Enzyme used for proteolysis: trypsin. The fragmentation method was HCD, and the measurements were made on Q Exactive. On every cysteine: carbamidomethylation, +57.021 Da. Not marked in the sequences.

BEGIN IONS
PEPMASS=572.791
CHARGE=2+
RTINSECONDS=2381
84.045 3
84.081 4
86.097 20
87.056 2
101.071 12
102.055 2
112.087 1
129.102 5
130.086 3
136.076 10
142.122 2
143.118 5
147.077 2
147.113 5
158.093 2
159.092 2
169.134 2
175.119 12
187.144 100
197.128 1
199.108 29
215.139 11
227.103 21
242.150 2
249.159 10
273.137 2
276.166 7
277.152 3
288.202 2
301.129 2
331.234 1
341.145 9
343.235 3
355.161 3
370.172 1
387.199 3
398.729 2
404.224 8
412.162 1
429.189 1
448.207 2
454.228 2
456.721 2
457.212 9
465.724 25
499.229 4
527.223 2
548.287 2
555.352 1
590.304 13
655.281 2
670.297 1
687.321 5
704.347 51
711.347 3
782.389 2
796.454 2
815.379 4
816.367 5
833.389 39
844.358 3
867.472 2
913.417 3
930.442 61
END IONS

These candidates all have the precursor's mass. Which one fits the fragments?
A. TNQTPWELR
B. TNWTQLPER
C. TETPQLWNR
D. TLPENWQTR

Answer: D (TLPENWQTR). Per candidate, the matched b and y ions number 2 for A, 1 for B, 1 for C and 9 for D.

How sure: confident
Labelled peaks:
175.119 → y1
276.166 → y2
404.224 → y3
590.304 → y4
704.347 → y5
833.389 → y6
930.442 → y7
465.724 → y7(2+)
215.139 → b2
158.093 → y1-17
387.199 → y3-17
687.321 → y5-17
815.379 → y6-18
816.367 → y6-17
913.417 → y7-17
456.721 → y7-18(2+)
457.212 → y7-17(2+)
197.128 → b2-18
187.144 → a2
199.108 → internal PE-28
227.103 → internal PE
273.137 → internal NW-28
301.129 → internal NW
341.145 → internal PEN
429.189 → internal NWQ
454.228 → internal LPEN
527.223 → internal PENW
655.281 → internal PENWQ
84.045 → E-18 immonium
86.097 → L/I immonium
87.056 → N immonium
101.071 → Q immonium
102.055 → E immonium
112.087 → R-17 immonium
159.092 → W immonium